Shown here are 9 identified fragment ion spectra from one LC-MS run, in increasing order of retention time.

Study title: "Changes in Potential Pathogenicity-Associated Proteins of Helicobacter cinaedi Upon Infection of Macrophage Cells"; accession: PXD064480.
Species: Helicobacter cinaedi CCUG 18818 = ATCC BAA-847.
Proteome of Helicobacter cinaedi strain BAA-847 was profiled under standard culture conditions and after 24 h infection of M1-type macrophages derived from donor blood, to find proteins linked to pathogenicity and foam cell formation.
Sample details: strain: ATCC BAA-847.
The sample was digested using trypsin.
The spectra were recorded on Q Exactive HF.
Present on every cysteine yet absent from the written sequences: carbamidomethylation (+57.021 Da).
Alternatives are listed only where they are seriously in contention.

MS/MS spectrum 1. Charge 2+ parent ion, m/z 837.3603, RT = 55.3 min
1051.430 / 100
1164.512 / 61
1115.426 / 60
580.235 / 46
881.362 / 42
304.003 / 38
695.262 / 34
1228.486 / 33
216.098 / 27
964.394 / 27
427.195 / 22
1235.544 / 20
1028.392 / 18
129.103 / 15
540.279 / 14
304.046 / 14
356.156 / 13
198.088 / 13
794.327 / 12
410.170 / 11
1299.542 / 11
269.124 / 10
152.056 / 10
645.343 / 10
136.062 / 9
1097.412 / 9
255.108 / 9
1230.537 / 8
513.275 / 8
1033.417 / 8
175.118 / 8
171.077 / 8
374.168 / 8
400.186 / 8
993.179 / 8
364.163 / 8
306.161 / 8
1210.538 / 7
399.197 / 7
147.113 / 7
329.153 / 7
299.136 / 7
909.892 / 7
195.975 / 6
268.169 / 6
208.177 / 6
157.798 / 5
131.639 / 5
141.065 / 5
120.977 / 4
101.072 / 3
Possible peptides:
1. GTNTALSM[Oxidation]SVDCNMR selected as M+1 (confidence 99%)
Identified fragments:
175.118  y1
306.161  y2
580.235  y4
695.262  y5
794.327  y6
881.362  y7
1028.392  y8
1115.426  y9
1299.542  y11
374.168  b4
964.394  y8-64
1051.430  y9-64
1097.412  y9-18
1164.512  y10-64
1235.544  y11-64
141.065  b2-18
255.108  b3-18
356.156  b4-18
427.195  b5-18
540.279  b6-18

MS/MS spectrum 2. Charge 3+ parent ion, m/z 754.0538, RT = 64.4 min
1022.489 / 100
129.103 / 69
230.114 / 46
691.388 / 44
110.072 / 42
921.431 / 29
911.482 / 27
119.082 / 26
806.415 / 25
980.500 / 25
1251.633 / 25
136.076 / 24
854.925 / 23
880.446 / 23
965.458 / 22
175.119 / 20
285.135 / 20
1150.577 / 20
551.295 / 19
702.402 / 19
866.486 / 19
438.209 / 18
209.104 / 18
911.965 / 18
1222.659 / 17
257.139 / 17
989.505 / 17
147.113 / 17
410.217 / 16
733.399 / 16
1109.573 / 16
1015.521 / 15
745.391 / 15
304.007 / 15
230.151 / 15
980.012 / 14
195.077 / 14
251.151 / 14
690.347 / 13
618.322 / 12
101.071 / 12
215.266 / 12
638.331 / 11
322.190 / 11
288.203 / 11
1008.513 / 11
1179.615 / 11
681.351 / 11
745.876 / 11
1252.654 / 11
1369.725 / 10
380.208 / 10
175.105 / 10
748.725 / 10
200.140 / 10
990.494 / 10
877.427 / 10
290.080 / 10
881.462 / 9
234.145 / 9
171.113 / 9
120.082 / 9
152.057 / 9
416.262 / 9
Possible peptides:
1. TQAHLSIEQTKTDDFQQLR selected as M+1 (confidence 99%)
Identified fragments:
175.119  y1
288.203  y2
416.262  y3
691.388  y5
806.415  y6
921.431  y7
1022.489  y8
1150.577  y9
1251.633  y10
690.347  y11(2+)
854.925  y14(2+)
911.482  y15(2+)
980.012  y16(2+)
1015.521  y17(2+)
230.114  b2
438.209  b4
551.295  b5
638.331  b6
880.446  b8
1008.513  b9
1109.573  b10
681.351  y11-18(2+)
745.876  y12-18(2+)
733.399  b7-18
990.494  b9-18
410.217  a4
209.104  internal-AH
230.151  internal-TK
251.151  internal-HL
322.190  internal-AHL
101.071  imm Q
110.072  imm H
120.082  imm F

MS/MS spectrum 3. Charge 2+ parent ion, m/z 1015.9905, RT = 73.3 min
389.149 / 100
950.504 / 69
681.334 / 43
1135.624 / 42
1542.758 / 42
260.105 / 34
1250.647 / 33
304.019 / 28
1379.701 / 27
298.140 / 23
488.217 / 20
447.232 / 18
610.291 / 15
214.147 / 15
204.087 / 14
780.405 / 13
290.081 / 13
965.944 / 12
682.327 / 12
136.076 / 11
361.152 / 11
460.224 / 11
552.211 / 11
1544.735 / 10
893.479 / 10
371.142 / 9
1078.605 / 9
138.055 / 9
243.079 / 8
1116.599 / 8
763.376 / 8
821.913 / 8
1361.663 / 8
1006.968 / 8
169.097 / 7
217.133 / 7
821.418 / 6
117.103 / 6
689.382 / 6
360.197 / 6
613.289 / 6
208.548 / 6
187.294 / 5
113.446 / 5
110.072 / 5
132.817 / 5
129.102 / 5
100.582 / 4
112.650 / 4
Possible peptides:
1. VCEVYEN[Deamidated]GKGLVAYSQGR selected as M+1 (confidence 90%)
Identified fragments:
360.197  y3
447.232  y4
610.291  y5
681.334  y6
780.405  y7
893.479  y8
950.504  y9
1078.605  y10
1135.624  y11
1250.647  y12
1379.701  y13
1542.758  y14
821.418  y15(2+)
965.944  y17(2+)
260.105  b2
389.149  b3
488.217  b4
763.376  y7-17
1361.663  y13-18
371.142  b3-18
361.152  a3
460.224  a4
1006.968  p-17(2+)
290.081  internal-CE
552.211  internal-CEVY
136.076  imm Y
821.913  y15(2+) 13C

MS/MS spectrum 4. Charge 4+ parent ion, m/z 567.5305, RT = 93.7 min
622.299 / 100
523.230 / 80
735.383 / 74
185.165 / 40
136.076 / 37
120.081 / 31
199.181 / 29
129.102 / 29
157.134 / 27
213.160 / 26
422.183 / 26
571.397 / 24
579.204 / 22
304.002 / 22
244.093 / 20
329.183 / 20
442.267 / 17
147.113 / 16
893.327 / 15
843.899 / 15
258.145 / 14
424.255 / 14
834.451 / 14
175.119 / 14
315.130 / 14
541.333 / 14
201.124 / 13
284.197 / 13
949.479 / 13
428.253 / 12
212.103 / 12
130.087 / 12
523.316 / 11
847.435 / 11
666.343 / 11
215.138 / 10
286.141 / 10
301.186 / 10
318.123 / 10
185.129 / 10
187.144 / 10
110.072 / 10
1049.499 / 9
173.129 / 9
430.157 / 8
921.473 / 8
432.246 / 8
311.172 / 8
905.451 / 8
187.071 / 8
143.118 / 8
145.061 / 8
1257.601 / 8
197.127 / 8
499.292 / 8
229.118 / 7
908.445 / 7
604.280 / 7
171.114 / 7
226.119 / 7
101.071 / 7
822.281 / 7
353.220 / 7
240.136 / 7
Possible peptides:
1. VIASAVAN[Deamidated]GGYDAQDVIVTSCR (confidence 85%)
2. anything else (confidence 15%)
Identified fragments:
175.119  y1
422.183  y3
523.230  y4
622.299  y5
735.383  y6
834.451  y7
949.479  y8
213.160  b2
284.197  b3
442.267  b5
541.333  b6
318.123  y2-17
353.220  b4-18
424.255  b5-18
185.165  a2
143.118  internal-AV-28
157.134  internal-IA-28
171.114  internal-AV
173.129  internal-VT-28
185.129  internal-IA
187.071  internal-AN[Deamidated]
201.124  internal-VT
240.136  internal-SAV-18
244.093  internal-QD
258.145  internal-SAV
286.141  internal-VAN[Deamidated]
315.130  internal-DAQ
329.183  internal-ASAV
430.157  internal-DAQD
101.071  imm Q
136.076  imm Y

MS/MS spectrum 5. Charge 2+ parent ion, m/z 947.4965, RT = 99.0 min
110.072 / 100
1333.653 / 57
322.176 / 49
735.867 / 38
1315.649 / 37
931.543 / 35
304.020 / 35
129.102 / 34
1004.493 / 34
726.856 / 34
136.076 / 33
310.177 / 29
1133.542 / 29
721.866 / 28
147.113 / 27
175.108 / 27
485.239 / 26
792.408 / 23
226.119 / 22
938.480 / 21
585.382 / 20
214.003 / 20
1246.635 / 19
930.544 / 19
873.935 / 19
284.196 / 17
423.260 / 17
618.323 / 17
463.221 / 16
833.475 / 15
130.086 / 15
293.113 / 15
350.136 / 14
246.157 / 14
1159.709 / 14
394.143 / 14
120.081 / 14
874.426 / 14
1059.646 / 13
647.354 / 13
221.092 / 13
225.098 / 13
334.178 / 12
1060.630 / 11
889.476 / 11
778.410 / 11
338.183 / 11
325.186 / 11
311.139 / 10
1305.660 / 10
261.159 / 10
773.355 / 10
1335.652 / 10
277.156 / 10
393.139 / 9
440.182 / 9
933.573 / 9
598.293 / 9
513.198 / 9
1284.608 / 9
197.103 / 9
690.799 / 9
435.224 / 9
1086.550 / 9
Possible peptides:
1. LFTREEIDEISHLYK selected as M+1 (confidence 99%)
Identified fragments:
147.113  y1
310.177  y2
423.260  y3
261.159  b2
647.354  b5
889.476  b7
1004.493  b8
1133.542  b9
1246.635  b10
1333.653  b11
735.867  b12(2+)
792.408  b13(2+)
873.935  b14(2+)
129.102  y1-18
130.086  y1-17
1315.649  b11-18
726.856  b12-18(2+)
1305.660  a11
938.480  p-17(2+)
197.103  internal-SH-28
225.098  internal-SH
277.156  internal-LY
338.183  internal-ISH
110.072  imm H
120.081  imm F
136.076  imm Y

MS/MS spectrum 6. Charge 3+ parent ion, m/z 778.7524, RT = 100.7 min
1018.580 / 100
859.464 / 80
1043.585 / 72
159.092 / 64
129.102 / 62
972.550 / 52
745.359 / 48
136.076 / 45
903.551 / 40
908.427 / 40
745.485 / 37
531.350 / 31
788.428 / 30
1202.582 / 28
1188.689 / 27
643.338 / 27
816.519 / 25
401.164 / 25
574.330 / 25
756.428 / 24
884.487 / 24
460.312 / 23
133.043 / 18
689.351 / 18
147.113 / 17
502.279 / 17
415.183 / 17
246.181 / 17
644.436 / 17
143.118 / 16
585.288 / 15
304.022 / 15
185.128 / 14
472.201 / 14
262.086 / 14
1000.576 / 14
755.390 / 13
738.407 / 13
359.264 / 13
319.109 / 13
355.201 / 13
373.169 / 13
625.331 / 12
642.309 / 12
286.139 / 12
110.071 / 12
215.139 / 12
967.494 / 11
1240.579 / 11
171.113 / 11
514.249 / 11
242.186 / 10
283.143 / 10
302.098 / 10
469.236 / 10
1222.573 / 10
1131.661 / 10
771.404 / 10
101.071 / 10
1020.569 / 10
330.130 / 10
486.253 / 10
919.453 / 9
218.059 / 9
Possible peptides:
1. LKGENTLQTCGIDSATLATLVK selected as M+1 (confidence 99%)
Identified fragments:
147.113  y1
246.181  y2
359.264  y3
460.312  y4
531.350  y5
644.436  y6
745.485  y7
816.519  y8
903.551  y9
1018.580  y10
1131.661  y11
1188.689  y12
242.186  b2
643.338  b6
756.428  b7
884.487  b8
1202.582  b11
129.102  y1-18
1000.576  y10-18
625.331  b6-18
738.407  b7-18
286.139  internal-GID
319.109  internal-TCG
373.169  internal-GIDS
101.071  imm Q
133.043  imm C(cam)

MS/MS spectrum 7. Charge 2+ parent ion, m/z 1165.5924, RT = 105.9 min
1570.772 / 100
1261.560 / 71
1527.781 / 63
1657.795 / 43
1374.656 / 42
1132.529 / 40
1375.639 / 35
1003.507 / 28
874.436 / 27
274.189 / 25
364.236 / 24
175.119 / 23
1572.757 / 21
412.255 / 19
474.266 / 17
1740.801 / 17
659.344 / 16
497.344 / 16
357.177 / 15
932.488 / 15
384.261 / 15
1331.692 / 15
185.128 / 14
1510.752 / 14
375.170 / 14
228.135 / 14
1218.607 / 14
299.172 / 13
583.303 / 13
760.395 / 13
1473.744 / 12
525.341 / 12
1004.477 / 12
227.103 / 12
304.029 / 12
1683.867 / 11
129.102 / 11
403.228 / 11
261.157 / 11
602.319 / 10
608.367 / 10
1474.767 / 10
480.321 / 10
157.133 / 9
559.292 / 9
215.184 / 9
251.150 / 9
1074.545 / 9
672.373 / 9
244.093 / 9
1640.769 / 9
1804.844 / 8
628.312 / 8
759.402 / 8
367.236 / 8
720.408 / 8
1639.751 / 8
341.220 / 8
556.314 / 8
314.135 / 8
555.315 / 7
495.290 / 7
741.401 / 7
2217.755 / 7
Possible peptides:
1. ALLGGLM[Oxidation]SPVIEEENTGQAEVR selected as M+1 (confidence 99%)
Identified fragments:
175.119  y1
274.189  y2
403.228  y3
474.266  y4
602.319  y5
659.344  y6
760.395  y7
874.436  y8
1132.529  y10
1261.560  y11
1374.656  y12
1473.744  y13
1570.772  y14
1657.795  y15
1804.844  y16
185.128  b2
412.255  b5
525.341  b6
672.373  b7
759.402  b8
1640.769  y15-17
741.401  b8-18
157.133  a2
384.261  a5
497.344  a6
228.135  internal-LGG
244.093  internal-EN
341.220  internal-LLGG
375.170  internal-GGLM[Oxidation]

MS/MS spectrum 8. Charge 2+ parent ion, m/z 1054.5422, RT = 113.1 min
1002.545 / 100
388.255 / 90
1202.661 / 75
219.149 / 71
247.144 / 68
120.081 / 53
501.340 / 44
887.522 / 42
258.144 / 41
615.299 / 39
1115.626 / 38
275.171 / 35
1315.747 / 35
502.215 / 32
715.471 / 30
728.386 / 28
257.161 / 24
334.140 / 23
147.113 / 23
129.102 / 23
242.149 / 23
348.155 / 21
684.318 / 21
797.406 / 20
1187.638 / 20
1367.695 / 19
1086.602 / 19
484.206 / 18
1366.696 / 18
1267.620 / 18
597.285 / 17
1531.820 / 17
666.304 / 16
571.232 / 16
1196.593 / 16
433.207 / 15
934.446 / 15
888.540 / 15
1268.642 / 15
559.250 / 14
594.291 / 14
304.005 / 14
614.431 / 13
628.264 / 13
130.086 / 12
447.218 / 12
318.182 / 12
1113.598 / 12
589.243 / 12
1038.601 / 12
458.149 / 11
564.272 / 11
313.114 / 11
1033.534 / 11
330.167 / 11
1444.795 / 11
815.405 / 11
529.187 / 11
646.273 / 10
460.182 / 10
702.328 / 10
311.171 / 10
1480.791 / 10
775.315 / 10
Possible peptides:
1. VFADGSSELSIN[Deamidated]GDTLIIQK (confidence 99%)
Identified fragments:
147.113  y1
275.171  y2
388.255  y3
501.340  y4
614.431  y5
715.471  y6
887.522  y8
1002.545  y9
1115.626  y10
1202.661  y11
1315.747  y12
1444.795  y13
1531.820  y14
247.144  b2
318.182  b3
433.207  b4
129.102  y1-18
130.086  y1-17
257.161  y2-18
258.144  y2-17
559.250  b6-18
219.149  a2
242.149  internal-IQ
330.167  internal-SEL
334.140  internal-FAD
120.081  imm F

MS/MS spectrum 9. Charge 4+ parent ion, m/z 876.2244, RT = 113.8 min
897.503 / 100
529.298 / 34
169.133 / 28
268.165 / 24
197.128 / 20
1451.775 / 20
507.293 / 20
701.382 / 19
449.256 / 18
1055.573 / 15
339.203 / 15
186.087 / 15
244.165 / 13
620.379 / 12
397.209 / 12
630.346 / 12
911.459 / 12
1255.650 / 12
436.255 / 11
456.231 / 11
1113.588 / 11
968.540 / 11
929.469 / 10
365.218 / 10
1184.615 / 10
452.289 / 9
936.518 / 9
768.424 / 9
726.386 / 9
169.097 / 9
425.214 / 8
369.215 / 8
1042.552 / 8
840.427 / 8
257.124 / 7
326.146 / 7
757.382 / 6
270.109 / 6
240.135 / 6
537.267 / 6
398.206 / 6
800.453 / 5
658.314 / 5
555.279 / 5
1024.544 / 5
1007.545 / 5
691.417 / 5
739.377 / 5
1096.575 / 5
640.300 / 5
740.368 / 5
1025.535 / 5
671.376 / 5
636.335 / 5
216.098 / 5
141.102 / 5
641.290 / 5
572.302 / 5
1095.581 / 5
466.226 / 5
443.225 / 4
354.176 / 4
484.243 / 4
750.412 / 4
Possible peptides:
1. ANASVSGAVTAIAPAPVAAISQTPVAESAPVATPSTPK selected as M+2 (confidence 99%)
Identified fragments:
244.165  y2
529.298  y5
630.346  y6
701.382  y7
800.453  y8
897.503  y9
449.256  y9(2+)
968.540  y10
1055.573  y11
1184.615  y12
1255.650  y13
1451.775  y15
726.386  y15(2+)
186.087  b2
257.124  b3
443.225  b5
658.314  b8
757.382  b9
929.469  b11
1042.552  b12
1113.588  b13
326.146  b4-18
425.214  b5-18
640.300  b8-18
641.290  b8-17
739.377  b9-18
840.427  b10-18
911.459  b11-18
1024.544  b12-18
1025.535  b12-17
1095.581  b13-18
141.102  internal-AP-28
169.097  internal-AP
169.133  internal-PV-28
197.128  internal-PV
216.098  internal-SQ
240.135  internal-APA
268.165  internal-APV
339.203  internal-APVA
365.218  internal-PAPV
369.215  internal-TPVA
397.209  internal-PVAE
436.255  internal-PAPVA
452.289  internal-PVAAI
484.243  internal-PVAES
507.293  internal-PAPVAA
555.279  internal-PVAESA